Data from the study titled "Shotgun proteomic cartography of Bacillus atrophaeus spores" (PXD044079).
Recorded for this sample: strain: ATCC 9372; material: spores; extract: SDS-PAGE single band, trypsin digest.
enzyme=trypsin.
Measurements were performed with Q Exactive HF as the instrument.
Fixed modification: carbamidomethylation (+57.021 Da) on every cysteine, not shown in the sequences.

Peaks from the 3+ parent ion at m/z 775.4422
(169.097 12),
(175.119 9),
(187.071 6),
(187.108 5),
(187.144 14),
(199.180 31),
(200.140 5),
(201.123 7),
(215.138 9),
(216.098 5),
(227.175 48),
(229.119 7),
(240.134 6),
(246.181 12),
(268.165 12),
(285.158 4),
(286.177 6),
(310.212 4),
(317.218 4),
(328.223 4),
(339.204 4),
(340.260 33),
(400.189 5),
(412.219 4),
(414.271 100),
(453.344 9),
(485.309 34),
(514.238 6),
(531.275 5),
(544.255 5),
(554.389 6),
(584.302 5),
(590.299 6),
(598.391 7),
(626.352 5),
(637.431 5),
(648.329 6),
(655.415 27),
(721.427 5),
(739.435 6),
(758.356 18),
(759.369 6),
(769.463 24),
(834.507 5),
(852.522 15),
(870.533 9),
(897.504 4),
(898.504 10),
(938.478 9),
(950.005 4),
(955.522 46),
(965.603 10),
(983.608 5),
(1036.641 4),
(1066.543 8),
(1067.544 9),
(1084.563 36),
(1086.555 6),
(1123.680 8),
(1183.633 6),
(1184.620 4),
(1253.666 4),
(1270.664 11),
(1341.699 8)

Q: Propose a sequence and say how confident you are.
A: LLLLTTGGTIASVEGENGLAPAVK (0.99)

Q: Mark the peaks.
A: 246.181 is y2 | 317.218 is y3 | 414.271 is y4 | 485.309 is y5 | 598.391 is y6 | 655.415 is y7 | 769.463 is y8 | 898.504 is y9 | 955.522 is y10 | 1084.563 is y11 | 1183.633 is y12 | 1270.664 is y13 | 1341.699 is y14 | 227.175 is b2 | 340.260 is b3 | 453.344 is b4 | 554.389 is b5 | 870.533 is b9 | 983.608 is b10 | 1066.543 is y11-H2O | 1067.544 is y11-NH3 | 637.431 is b6-H2O | 852.522 is b9-H2O | 965.603 is b10-H2O | 1036.641 is b11-H2O | 1123.680 is b12-H2O | 199.180 is a2 | 169.097 is AP internal | 187.071 is EG internal | 187.108 is SV internal | 187.144 is LT-CO internal | 201.123 is VE-CO internal | 215.138 is LT internal | 216.098 is TGG internal | 229.119 is VE internal | 240.134 is APA internal | 268.165 is PAV internal | 285.158 is NGL internal | 286.177 is TIA internal | 310.212 is LLT-H2O internal | 328.223 is LLT internal | 339.204 is GLAP internal

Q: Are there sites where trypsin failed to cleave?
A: Zero missed sites.

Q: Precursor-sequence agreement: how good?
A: By calculation the m/z is 775.4406, which means an error of +2.1 ppm.